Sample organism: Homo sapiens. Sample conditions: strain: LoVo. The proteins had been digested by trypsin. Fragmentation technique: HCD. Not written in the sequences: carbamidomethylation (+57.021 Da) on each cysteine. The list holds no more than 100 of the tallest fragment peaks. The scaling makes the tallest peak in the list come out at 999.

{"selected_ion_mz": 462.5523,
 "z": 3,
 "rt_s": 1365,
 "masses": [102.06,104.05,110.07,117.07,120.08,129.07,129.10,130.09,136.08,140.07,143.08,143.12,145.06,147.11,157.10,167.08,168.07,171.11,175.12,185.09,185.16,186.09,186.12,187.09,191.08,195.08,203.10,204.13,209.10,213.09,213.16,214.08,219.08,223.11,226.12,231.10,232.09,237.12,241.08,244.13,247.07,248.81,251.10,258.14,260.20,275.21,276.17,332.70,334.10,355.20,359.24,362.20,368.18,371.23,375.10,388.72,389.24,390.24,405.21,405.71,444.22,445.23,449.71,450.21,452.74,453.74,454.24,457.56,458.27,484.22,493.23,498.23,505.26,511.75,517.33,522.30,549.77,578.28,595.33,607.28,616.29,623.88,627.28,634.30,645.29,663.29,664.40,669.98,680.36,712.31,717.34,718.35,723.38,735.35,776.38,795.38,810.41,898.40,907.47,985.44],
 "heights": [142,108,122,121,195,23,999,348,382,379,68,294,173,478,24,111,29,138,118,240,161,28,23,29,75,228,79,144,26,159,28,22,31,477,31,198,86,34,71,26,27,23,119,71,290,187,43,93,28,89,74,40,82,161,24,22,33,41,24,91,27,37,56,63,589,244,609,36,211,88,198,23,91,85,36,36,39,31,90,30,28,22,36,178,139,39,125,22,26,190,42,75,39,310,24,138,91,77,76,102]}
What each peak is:
- 102.06: a1
- 129.10: y1-H2O
- 130.09: y1-NH3
- 136.08: Y immonium
- 147.11: y1
- 203.10: a2
- 213.09: b2-H2O
- 231.10: b2
- 244.13: y4-H2O++
- 258.14: GLS internal
- 275.21: y2
- 368.18: y6++
- 390.24: y3
- 449.71: y7++
- 484.22: y8-H2O++
- 493.23: y8++
- 505.26: y4
- 549.77: y9++
- 578.28: y10++
- 616.29: y5-H2O
- 634.30: y5
- 717.34: y6-H2O
- 735.35: y6
- 898.40: y7
- 985.44: y8
Possible peptides:
1) ETGLSYTEDDKK	secure, 99%
Mods: none; Calculated mass: 1384.6358 Da; Matched intensity: 36%; Cleavages seen: 10 of 11; From protein: Origin recognition complex subunit 1 (ORC1, Q13415); Taxon: Homo sapiens; Neutral mass: 1384.635 Da